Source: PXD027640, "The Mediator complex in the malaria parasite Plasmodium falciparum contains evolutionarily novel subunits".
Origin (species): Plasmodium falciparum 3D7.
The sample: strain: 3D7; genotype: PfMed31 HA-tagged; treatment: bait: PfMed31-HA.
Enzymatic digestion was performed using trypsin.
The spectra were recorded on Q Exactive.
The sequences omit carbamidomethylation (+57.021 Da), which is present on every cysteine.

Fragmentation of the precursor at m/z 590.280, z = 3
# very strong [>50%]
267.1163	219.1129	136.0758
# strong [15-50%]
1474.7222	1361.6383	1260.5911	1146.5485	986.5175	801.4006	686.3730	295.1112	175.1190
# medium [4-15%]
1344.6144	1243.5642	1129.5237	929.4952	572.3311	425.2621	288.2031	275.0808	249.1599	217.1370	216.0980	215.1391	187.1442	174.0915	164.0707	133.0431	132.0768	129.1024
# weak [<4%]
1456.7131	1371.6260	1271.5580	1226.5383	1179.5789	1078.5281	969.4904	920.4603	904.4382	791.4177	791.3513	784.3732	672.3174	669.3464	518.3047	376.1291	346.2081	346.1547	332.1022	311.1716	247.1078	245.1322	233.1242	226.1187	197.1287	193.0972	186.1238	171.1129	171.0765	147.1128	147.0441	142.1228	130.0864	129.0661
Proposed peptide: YMITNCGKDNFHLR - high
PTMs: only the fixed ones
Elemental formula: C76H117N23O22S2
Theoretical neutral mass: 1767.8185 Da
Explained intensity: 72%
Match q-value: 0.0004
Species: Plasmodium falciparum
Stretches of unproven order: Y1-M2
Peak identities: y1 +R at 175.1190, y2 +L at 288.2031, y3 +H at 425.2621, y4 +F at 572.3311, y5 +N at 686.3730, y6 +D at 801.4006, y7 +K at 929.4952, y8 +G at 986.5175, y9 +C at 1146.5485, y10 +N at 1260.5911, y11 +T at 1361.6383, y12 +I at 1474.7222, b2 +YM at 295.1112, y5-NH3 at 669.3464, y6-NH3 at 784.3732, y8-NH3 at 969.4904, y9-NH3 at 1129.5237, y10-NH3 at 1243.5642, y11-NH3 at 1344.6144, y11-H2O^2 at 672.3174, y12-H2O at 1456.7131, a2 at 267.1163, internal GK at 186.1238, internal IT-CO at 187.1442, internal IT-H2O at 197.1287, internal IT at 215.1391, internal TN at 216.0980, internal MI-CO at 217.1370, internal MI at 245.1322, internal NC at 275.0808, internal NCG at 332.1022, internal CGK at 346.1547, internal TNC at 376.1291, imm(C(cam)) at 133.0431, imm(Y) at 136.0758